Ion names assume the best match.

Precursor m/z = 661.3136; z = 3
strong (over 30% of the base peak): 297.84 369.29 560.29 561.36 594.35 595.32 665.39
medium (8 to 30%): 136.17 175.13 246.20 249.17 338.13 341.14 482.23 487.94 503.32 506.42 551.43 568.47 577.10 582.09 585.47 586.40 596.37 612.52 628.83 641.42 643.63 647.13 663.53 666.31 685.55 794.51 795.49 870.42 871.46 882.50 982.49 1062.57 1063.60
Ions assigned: no ion series assigned
Possible identities: no confident match

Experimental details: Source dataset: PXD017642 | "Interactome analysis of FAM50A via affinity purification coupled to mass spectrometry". Sampled organism(s): Homo sapiens. Sample conditions: strain: HEK-293T/17; material: cells, whole-cell extract; extract: streptavidin affinity purification, on-bead tryptic digest. The digesting enzyme was trypsin. Acquired on Orbitrap Fusion with HCD. MS2 resolution: low (0.5 m/z tolerance).